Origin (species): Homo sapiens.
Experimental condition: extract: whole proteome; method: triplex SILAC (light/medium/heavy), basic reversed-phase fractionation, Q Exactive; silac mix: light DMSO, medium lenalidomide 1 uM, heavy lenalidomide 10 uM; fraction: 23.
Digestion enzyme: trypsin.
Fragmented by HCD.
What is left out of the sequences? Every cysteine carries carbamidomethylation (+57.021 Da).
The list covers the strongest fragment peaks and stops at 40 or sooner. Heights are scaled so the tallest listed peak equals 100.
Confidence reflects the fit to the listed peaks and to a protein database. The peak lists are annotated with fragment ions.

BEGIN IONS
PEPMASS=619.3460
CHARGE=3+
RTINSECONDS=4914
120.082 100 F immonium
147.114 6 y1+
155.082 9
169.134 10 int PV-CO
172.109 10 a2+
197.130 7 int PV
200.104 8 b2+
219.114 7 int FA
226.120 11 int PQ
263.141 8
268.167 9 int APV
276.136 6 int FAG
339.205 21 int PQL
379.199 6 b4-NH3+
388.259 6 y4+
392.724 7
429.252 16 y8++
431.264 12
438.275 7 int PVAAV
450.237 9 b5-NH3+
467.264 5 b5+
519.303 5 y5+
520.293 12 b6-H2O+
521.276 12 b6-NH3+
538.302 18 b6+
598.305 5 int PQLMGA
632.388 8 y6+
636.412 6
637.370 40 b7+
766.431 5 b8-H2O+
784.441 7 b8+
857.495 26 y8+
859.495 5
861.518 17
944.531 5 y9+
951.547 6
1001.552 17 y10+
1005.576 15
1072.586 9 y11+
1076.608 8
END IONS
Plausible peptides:
- QAPVAAVFAGSPQLMGAIK (confidence 0.99)
PTMs: none
Elemental formula: C84H138N22O23S
Precursor mass error: +7.3 ppm
Species: Homo sapiens
Order not fixed by the main ion series: Q1-A2, P3-A5, P12-Q13, G16-I18